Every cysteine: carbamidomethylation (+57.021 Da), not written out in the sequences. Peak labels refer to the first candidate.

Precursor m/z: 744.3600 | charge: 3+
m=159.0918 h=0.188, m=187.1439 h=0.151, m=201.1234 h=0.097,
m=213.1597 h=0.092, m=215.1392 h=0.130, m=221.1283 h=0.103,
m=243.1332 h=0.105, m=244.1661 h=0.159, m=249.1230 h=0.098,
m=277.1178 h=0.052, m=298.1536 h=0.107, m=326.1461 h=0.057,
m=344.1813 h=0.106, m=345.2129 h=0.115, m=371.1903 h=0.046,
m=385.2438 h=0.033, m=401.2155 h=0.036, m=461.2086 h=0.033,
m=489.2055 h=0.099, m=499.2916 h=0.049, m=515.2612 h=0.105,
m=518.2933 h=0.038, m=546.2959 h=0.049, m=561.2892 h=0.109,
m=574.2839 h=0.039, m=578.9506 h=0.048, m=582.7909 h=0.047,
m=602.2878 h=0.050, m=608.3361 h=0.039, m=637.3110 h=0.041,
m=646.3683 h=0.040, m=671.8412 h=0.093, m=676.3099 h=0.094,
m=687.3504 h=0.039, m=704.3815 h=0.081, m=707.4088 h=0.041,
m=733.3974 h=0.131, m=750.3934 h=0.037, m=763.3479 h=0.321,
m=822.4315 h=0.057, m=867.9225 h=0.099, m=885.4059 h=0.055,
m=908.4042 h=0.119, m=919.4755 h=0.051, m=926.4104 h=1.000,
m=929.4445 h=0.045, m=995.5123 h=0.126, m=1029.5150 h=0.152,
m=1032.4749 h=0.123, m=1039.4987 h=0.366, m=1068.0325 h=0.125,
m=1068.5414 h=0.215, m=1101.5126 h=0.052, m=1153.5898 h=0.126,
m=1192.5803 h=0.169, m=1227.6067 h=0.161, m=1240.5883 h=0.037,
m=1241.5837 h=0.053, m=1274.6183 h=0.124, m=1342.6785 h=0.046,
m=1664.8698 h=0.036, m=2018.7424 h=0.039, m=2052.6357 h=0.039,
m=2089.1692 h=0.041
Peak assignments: 244.1661 [y2]; 345.2129 [y3]; 561.2892 [y5]; 676.3099 [y6]; 763.3479 [y7]; 926.4104 [y8]; 1039.4987 [y9]; 885.4059 [y15^2+]; 704.3815 [b5]; 401.2155 [b6^2+]; 1029.5150 [b8]; 515.2612 [b8^2+]; 1192.5803 [b9]; 908.4042 [y8-H2O]; 298.1536 [b2-NH3]; 687.3504 [b5-NH3]; 344.1813 [b5-NH3^2+]; 215.1392 [internal-EL-CO]; 243.1332 [internal-EL]; 249.1230 [internal-FE-CO]; 277.1178 [internal-FE]; 326.1461 [internal-PNN]; 489.2055 [internal-PNNY]; 159.0918 [imm(W)]
Sequence: WKFELPNNYIYSDTDTPK (very strong, 99%)
Mods: none | Bond coverage: 11 of 17 | Protein's organism: Caenorhabditis elegans | Order taken from the database: W1-F3, E4-L5, T14-D15, P17-K18

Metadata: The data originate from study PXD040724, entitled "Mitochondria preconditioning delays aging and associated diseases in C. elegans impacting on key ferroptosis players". The sample was prepared from Caenorhabditis elegans. The sample: material: whole worms; extract: tryptic digest of worm lysate. The sample was digested using trypsin. The peptides were measured on Q Exactive.